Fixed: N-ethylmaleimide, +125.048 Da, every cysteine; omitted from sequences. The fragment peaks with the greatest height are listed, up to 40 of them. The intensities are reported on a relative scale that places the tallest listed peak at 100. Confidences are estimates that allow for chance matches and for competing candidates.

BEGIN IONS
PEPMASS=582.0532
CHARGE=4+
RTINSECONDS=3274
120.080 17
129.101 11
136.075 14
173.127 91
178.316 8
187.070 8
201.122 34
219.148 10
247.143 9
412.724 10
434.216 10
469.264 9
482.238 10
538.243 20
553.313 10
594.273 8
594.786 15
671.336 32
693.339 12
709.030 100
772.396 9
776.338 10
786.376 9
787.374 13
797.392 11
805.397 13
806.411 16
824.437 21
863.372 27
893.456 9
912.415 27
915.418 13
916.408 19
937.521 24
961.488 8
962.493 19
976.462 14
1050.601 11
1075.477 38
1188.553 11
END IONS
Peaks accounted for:
- immonium Y, 136.075
- a2+, 173.127
- b2+, 201.122
- y9++, 538.243
- y5+, 553.313
- y10++, 594.786
- y18+++, 671.336
- y19+++, 709.030
- y7+, 797.392
- y8+, 912.415
- y9+, 1075.477
- y10+, 1188.553
Candidate sequences:
1. SLLNRPQGSALLYDEDGHLAR, probable, 90%
Modifications: none
Formula: C100H161N31O33
Calculated monoisotopic mass: 2324.1873 Da
Precursor mass error: -1.6 ppm
Matched intensity: 53%
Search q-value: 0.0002
Peptide ends: one end was not made by the enzyme
Residues whose order the peaks leave open: S1-L2, N4-L11, E15-D16, G17-R21

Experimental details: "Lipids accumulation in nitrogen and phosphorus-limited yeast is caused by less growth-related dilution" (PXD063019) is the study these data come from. Organisms in this study: Yarrowia lipolytica and Rhodotorula toruloides. Sample conditions: strain: IFO0880; material: cells; method: label-free data-dependent acquisition, Orbitrap Fusion Lumos. Digestion protease: trypsin. Ion dissociation was performed by HCD.